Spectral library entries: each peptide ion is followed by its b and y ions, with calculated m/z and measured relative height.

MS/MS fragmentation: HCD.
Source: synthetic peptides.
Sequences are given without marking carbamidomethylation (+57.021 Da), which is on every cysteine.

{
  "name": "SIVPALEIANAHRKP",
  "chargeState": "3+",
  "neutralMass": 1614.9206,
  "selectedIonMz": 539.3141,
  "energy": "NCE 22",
  "mzs": [764.952,750.936,708.410,658.875,610.349,608.363,574.830,537.326,518.288,453.767,400.267,397.245,300.192,244.166,201.123,116.071],
  "intensities": [1,1,42,100,2,1,1,1,1,1,1,1,13,1,29,1],
  "label": ["y14++","b14++","y13++","y12++","y11++","y5","y10++","y4","y9++","y8++","y3","b4","b3","y2","b2","y1"]
}

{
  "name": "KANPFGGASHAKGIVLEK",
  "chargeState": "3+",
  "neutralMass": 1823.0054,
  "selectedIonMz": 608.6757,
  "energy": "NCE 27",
  "mzs": [1266.716,1038.512,994.604,967.474,857.545,848.462,839.457,830.416,812.944,786.508,774.936,755.922,743.383,718.394,707.396,672.346,668.860,658.413,633.862,612.318,605.351,583.807,558.303,541.322,519.759,497.806,488.308,484.241,429.276,389.239,314.182,276.155,200.139,147.113],
  "intensities": [3,4,3,4,14,56,34,12,45,18,25,100,4,17,14,2,12,19,20,6,4,13,3,4,15,10,5,18,6,11,19,16,11,28],
  "label": ["y13","b11","y9","b10","y8","y17++","b17++","b9","y16++","y7","b16++","y15++","b8","b15++","y14++","b7","b14++","y6","y13++","b13++","y12++","b12++","b5","y10++","b11++","y9++","y4","b10++","y8++","y3","b3","y2","b2","y1"]
}

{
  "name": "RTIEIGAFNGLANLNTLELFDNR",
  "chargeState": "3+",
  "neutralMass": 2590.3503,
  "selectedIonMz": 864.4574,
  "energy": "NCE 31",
  "mzs": [1584.849,1470.806,1419.723,1357.722,1348.686,1243.679,1234.643,1172.642,1121.559,1059.558,1007.516,1002.537,906.468,888.494,852.439,843.452,793.384,741.425,735.907,679.365,674.846,670.388,664.341,622.343,613.367,586.825,551.257,530.283,501.772,500.283,444.751,404.189,371.240,335.698,289.162,276.132,175.119],
  "intensities": [3,6,22,13,31,19,20,20,86,57,47,15,52,44,3,9,87,65,37,7,2,23,68,10,40,9,68,100,9,31,5,40,10,2,98,3,16],
  "label": ["b15","b14","y12","b13","y11","b12","y10","b11","y9","b10","y8","b9","y7","b8","y15++","b16++","y6","b7","b14++","b13++","y11++","b6","y5","b12++","b5","b11++","y4","b10++","b9++","b4","b8++","y3","b3","b6++","y2","y4++","y1"]
}

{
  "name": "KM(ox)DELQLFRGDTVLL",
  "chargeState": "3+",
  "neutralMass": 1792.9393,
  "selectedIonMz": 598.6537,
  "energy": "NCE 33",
  "mzs": [874.434,833.429,831.930,775.388,725.853,675.330,633.291,589.305,520.207,391.165,276.138,245.186,132.102],
  "intensities": [2,2,18,76,63,21,6,4,5,4,5,56,100],
  "label": ["b7","y14++","b14++","b13++","b12++","b11++","b5","b9++","b4","b3","b2","y2","y1"]
}

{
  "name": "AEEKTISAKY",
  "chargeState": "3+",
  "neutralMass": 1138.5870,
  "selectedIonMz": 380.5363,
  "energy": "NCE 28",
  "mzs": [939.515,830.425,810.472,759.388,682.377,672.356,581.329,559.272,534.782,479.764,470.261,468.245,458.225,405.740,381.213,341.692,330.130,310.176,291.168,280.140,234.626,201.087,182.081],
  "intensities": [1,1,5,3,30,2,18,28,25,2,32,100,14,20,27,1,6,66,3,3,9,58,38],
  "label": ["y8","b8","y7","b7","y6","b6","y5","b5","y9++","b9++","y8++","y4","b4","y7++","y3","y6++","b3","y2","y5++","b5++","y4++","b2","y1"]
}

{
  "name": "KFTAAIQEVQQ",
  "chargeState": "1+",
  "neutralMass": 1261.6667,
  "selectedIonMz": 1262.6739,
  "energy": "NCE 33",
  "mzs": [1116.605,988.546,889.478,815.426,760.435,744.389,632.377,631.305,519.293,503.246,448.255,377.218,374.203,276.171,275.135,147.076],
  "intensities": [33,74,84,3,45,4,100,10,67,2,18,12,8,10,20,5],
  "label": ["b10","b9","b8","y7","b7","y6","b6","y5","b5","y4","b4","b3","y3","b2","y2","y1"]
}

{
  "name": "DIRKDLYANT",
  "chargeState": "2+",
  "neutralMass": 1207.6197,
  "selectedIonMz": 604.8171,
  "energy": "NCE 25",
  "mzs": [1089.569,975.526,904.489,741.425,628.341,547.304,545.288,488.267,468.209,452.748,385.219,305.146,234.108,229.118,120.066],
  "intensities": [6,62,38,18,11,100,54,27,5,3,4,7,29,4,9],
  "label": ["b9","b8","b7","b6","b5","y9++","b9++","b8++","y4","b7++","b3","y3","y2","b2","y1"]
}

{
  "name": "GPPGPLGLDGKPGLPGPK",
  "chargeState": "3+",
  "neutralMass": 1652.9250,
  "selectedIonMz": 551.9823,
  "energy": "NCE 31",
  "mzs": [1135.647,1078.625,989.541,965.541,861.446,850.515,804.425,750.433,705.891,701.906,689.398,673.396,665.398,628.854,624.869,568.327,543.801,519.293,495.274,483.274,425.761,406.208,398.240,397.250,333.203,309.156,301.187,252.134,244.166,155.081,147.113],
  "intensities": [6,2,3,16,3,9,14,94,2,37,10,36,100,4,4,21,3,14,2,15,18,4,36,2,41,19,7,6,12,66,8],
  "label": ["y12","y11","b11","y10","b10","y9","b9","y16++","b16++","y15++","b8","y14++","y7","b14++","y13++","y12++","b12++","b6","b11++","y10++","y9++","b5","y4","y8++","y7++","b4","y3","b3","y2","b2","y1"]
}

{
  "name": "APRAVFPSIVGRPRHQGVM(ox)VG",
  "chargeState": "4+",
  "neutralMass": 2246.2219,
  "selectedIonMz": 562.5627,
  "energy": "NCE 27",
  "mzs": [826.457,803.436,754.909,724.737,711.393,691.714,654.851,642.703,642.372,609.680,605.317,584.982,548.319,535.960,495.304,470.274,413.732,370.216,322.143,321.690,248.156,175.108,169.097],
  "intensities": [3,17,11,6,9,100,11,28,29,6,3,2,3,17,15,2,3,6,2,5,1,19,22],
  "label": ["b8","y15++","y14++","b20+++","y13++","b19+++","y12++","b18+++","b6","b17+++","y11++","y16+++","b11++","y15+++","b5","b9++","b8++","b7++","y3","b6++","b5++","y2","b2"]
}